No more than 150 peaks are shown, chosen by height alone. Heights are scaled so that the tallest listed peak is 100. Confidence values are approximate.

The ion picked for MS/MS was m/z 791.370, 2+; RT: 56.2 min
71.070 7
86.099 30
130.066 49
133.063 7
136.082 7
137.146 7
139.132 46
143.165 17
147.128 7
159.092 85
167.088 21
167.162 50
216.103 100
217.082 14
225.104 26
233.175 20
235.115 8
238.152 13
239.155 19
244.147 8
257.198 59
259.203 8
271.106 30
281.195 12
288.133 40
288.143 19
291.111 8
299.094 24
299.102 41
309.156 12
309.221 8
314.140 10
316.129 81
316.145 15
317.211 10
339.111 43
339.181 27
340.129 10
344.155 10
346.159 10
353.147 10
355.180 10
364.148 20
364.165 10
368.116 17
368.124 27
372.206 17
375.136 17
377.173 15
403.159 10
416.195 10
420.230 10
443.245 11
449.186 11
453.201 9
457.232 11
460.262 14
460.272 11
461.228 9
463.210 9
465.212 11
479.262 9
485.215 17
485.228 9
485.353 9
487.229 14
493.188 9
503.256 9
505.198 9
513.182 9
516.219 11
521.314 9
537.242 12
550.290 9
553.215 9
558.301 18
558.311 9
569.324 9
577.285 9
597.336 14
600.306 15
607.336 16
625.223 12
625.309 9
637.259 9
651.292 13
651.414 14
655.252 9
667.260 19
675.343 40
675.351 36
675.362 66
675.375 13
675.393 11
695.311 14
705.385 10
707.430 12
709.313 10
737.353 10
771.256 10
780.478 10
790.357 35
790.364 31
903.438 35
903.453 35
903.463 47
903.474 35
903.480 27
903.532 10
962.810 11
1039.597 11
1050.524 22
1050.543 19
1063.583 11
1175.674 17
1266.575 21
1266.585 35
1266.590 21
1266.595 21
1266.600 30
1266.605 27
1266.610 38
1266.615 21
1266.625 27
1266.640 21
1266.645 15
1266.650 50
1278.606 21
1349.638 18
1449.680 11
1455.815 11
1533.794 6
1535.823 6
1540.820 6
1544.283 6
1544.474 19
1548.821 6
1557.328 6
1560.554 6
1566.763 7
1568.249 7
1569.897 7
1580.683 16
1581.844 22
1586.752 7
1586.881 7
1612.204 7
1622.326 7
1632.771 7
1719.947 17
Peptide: WESEFIDSQRVW
Probability: 99%
Mods: none
Calculated mass: 1580.7260 Da
Bond coverage: 6 of 11
Protein: Pre-mRNA-processing-splicing factor 8 (PRPF8, Q6P2Q9)
Protein positions: 1375-1386
Interpreted peaks: imm(L/I) 86.099; imm(W) 159.092; a2 288.133; b2 316.129; b3 403.159; y3-NH3 443.245; y3 460.262; y5 675.362; y7 903.463; y8 1050.543; y10 1266.610

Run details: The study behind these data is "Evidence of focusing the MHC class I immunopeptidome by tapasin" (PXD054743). The analysed material came from Homo sapiens. The study asks whether the peptide-editing chaperone tapasin focuses the MHC class I peptide repertoire toward high-affinity ligands. MHC class I peptides were eluted from 721.220 cells engineered to express tapasin and one of three closely related allomorphs: HLA-B*44:02 (tapasin dependent), HLA-B*44:05 (tapasin independent) or HLA-B*44:05 W147A (tapasin dependent). The peptides of each line were fractionated into pools and analysed by mass spectrometry. Conditions of this sample: strain: LCL 721.220; material: B-lymphoblast cell line; genotype: HLA-B*44:02 with tapasin; extract: MHC class I immunoaffinity purified peptides, acid eluted; fraction: 8. A protease was not used on the sample before the peptides were measured. Spectra from TripleTOF 5600.